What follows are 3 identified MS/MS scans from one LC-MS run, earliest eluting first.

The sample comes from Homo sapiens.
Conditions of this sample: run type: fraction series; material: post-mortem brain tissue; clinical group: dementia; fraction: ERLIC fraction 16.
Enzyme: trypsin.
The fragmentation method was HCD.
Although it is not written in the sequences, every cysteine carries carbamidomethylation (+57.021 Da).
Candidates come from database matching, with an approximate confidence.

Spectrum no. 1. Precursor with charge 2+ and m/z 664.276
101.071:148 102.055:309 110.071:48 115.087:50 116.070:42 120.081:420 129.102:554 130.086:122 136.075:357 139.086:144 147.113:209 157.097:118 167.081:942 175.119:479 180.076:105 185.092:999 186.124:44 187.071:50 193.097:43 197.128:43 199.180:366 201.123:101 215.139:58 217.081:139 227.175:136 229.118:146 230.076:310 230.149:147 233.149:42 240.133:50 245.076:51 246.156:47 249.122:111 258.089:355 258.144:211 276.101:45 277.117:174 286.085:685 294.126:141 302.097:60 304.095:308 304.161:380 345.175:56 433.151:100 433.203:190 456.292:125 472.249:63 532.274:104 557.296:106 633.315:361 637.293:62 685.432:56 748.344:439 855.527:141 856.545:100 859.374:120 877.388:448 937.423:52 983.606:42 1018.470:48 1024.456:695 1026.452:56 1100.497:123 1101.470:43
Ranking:
1) (carb)-EMFEDTVEER - 0.99
Modifications: carbamylation on the N-terminus | Calculated mass: 1326.5398 Da | Share of listed intensity explained: 40% | Order not shown by the fragments: E1-M2
Marked peaks: 1024.456 = y8, 286.085 = b2-H2O, 175.119 = y1, 877.388 = y7, 748.344 = y6, 120.081 = imm F, 304.161 = y2, 633.315 = y5, 102.055 = imm E, 304.095 = b2, 433.203 = y3, 859.374 = y7-H2O, 532.274 = y4, 433.151 = b3-H2O, 276.101 = a2

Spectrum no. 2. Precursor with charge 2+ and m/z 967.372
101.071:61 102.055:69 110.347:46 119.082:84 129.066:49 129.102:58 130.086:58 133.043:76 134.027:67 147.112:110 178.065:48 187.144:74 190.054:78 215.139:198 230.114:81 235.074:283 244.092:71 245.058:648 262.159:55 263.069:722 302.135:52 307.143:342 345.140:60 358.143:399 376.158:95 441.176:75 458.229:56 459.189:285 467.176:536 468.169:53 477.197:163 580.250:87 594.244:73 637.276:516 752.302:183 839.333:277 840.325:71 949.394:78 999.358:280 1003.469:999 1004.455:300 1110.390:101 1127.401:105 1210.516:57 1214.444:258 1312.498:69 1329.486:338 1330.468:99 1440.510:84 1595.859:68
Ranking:
1) CTLTQ(deam)DSQCSDGLCCK - 0.98
Modifications: deamidation on Q5 | Calculated mass: 1932.7322 Da | Share of listed intensity explained: 38% | Order not shown by the fragments: C1-Q5
Marked peaks: 467.176 = y3, 637.276 = y5, 307.143 = y2, 1329.486 = y11, 999.358 = y8, 839.333 = y7, 1214.444 = y10, 752.302 = y6, 147.112 = y1, 1127.401 = y9, 1110.390 = y9-NH3, 580.250 = y4, 1440.510 = y12-H2O, 133.043 = a1, 101.071 = imm Q, 130.086 = y1-NH3, 129.102 = y1-H2O

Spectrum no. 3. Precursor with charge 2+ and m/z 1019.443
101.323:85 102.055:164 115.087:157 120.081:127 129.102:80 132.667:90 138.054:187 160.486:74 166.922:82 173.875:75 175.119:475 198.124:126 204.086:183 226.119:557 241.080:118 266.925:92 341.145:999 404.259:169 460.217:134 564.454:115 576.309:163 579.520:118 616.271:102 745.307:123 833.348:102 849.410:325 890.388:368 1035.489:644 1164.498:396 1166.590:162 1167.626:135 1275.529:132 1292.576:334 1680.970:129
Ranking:
1) (ac)-SEPQDFQEADSWGDTKR - 0.90
Modifications: acetylation on the N-terminus | Calculated mass: 2036.8712 Da | Share of listed intensity explained: 74% | Order not shown by the fragments: S1-E2, P3-F6, A9-D10, S11-W12, G13-D14, T15-K16
Marked peaks: 341.145 = int. PQD, 1035.489 = y9, 226.119 = int. PQ, 175.119 = y1, 1164.498 = y10, 890.388 = y15++, 1292.576 = y11, 849.410 = y7, 404.259 = y3, 102.055 = a1, 576.309 = y5, 1275.529 = y11-NH3, 120.081 = imm F, 198.124 = int. PQ-CO, 745.307 = int. PQDFQE, 241.080 = b2-H2O, 616.271 = int. PQDFQ, 833.348 = y14-NH3++